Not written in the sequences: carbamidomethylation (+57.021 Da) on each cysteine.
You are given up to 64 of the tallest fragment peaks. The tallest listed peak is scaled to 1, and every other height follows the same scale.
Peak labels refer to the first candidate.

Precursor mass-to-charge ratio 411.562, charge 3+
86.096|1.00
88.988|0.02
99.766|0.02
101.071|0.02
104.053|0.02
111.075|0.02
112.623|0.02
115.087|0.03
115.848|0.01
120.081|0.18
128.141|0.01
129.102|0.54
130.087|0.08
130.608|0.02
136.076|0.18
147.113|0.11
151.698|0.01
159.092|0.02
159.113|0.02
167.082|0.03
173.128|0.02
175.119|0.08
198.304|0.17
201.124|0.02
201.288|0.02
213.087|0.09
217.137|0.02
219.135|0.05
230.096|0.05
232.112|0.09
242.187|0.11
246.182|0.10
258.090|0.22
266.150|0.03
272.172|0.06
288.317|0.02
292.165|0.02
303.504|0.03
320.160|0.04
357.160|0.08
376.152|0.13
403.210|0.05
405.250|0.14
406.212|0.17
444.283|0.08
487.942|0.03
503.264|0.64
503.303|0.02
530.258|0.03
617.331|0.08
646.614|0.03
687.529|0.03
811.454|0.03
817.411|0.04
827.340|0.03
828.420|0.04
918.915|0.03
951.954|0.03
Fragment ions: 147.113 [y1], 246.182 [y2], 406.212 [y3], 503.264 [y4], 242.187 [b2], 405.250 [b3], 617.331 [b5], 129.102 [y1-H2O], 130.087 [y1-NH3], 213.087 [int. PD], 230.096 [int. PC-CO], 258.090 [int. PC], 292.165 [int. KY], 357.160 [int. PCV], 376.152 [int. YPD], 86.096 [imm L/I], 136.076 [imm Y]
Likeliest peptide: LKYPDLPCVK
ID confidence: 0.99
Modifications: only the fixed ones | Chemical formula: C57H93N13O15S | Calculated monoisotopic mass: 1231.6635 Da | Share of listed intensity explained: 70% | Cleavages seen: 7 of 9 | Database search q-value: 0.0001

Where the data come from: Sample: Schistosoma mansoni. Sample conditions: material: esophageal fragment; time: adult, 45 days after mouse infection. Proteins were digested with trypsin.